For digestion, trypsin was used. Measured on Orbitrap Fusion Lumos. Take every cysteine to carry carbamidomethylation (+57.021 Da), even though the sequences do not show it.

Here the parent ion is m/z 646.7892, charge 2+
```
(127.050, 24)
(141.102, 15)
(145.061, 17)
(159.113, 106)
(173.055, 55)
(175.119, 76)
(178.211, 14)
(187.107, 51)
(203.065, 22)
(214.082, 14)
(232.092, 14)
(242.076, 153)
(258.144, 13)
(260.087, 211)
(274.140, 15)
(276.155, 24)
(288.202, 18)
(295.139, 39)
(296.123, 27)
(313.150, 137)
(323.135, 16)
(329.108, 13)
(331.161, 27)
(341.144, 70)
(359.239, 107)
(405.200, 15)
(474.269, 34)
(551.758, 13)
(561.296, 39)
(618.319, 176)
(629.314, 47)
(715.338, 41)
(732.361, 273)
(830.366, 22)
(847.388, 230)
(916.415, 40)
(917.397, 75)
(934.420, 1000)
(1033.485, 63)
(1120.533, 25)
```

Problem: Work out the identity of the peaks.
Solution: a2 at 145.06, internal SV-CO at 159.11, b2 at 173.06, y1 at 175.12, internal SV at 187.11, internal DS at 203.07, a3 at 232.09, b3-H2O at 242.08, b3 at 260.09, internal SVS at 274.14, y2 at 288.20, b4-H2O at 341.14, y4 at 474.27, y11-H2O++ at 551.76, y5 at 561.30, y6 at 618.32, y7-NH3 at 715.34, y7 at 732.36, y8-NH3 at 830.37, y8 at 847.39, y9-H2O at 916.42, y9-NH3 at 917.40, y9 at 934.42, y10 at 1033.49

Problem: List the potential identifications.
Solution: GDSVSDNGSEGLR
Estimated probability: 90%
Competing matches: GDSVSDNGSEAVR 10%
The evidence is split between these peptides.

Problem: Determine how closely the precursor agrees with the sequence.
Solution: Theory gives m/z 646.7893; the error is then -0.1 ppm.